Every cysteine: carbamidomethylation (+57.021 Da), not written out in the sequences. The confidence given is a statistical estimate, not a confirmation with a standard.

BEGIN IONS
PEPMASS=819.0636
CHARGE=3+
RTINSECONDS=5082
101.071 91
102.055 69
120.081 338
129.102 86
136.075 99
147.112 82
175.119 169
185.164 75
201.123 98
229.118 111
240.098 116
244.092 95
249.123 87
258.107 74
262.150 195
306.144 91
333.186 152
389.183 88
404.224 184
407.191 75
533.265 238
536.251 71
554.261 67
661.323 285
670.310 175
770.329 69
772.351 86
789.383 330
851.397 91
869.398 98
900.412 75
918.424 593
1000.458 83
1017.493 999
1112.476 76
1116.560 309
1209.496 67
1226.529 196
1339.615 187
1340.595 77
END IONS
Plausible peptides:
  TGFTFTDVNENLVVEQQEAASR, 99%
Modifications: none
Theoretical neutral mass: 2454.1663 Da
Error: +1.1 ppm
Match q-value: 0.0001
Protein match: Protein TIC 40, chloroplastic (Mp_3g00830, A0AAF6AW14)
Location: 236-257
Labelled peaks: 101.07 -> Q immonium | 102.06 -> E immonium | 120.08 -> F immonium | 175.12 -> y1 | 201.12 -> VE-CO internal | 229.12 -> VE internal | 240.10 -> EQ-H2O internal | 244.09 -> NE internal | 249.12 -> FT internal | 258.11 -> EQ internal | 262.15 -> y2 | 306.14 -> b3 | 333.19 -> y3 | 389.18 -> b4-H2O | 404.22 -> y4 | 407.19 -> b4 | 533.27 -> y5 | 536.25 -> b5-H2O | 554.26 -> b5 | 661.32 -> y6 | 770.33 -> b7 | 772.35 -> y7-NH3 | 789.38 -> y7 | 851.40 -> b8-H2O | 869.40 -> b8 | 900.41 -> y8-H2O | 918.42 -> y8 | 1000.46 -> y9-NH3 | 1017.49 -> y9 | 1112.48 -> b10 | 1116.56 -> y10 | 1209.50 -> b11-NH3 | 1226.53 -> b11 | 1339.62 -> b12

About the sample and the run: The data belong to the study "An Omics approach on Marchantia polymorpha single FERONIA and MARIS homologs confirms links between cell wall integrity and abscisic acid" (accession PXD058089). Sampled organism(s): Marchantia polymorpha. The sample was digested using trypsin. Data were collected with HCD fragmentation on Q Exactive Plus.